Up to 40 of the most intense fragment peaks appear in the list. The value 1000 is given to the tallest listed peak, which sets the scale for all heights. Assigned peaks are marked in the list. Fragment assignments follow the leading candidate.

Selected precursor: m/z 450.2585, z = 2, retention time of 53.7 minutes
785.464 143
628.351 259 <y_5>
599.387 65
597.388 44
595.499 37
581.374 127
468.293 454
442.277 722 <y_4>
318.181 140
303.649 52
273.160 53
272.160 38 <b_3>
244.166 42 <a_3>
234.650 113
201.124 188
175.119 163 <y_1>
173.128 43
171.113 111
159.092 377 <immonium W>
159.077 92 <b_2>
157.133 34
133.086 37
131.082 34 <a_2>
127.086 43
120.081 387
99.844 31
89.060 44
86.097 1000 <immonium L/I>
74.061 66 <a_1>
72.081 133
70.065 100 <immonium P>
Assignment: TGLWPGLR
Confidence: high
Could also be: none
Modifications: none; Formula: C42H66N12O10; From protein: 3-hydroxyacyl-CoA dehydrogenase (RAM_40560, A0A9R0P5F4); Precursor neutral mass: 898.502 Da
Likely interfering peptide: IGFLPPVR/2 at m/z 449.78, with b_2 (171.113), b_3 (318.181), y_4 (468.293), y_5 (581.374), y_7 (785.464)

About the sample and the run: Sample organism: Amycolatopsis mediterranei S699. Conditions of this sample: material: cells. Proteins were cut into peptides with trypsin. Spectrometer: Q Exactive.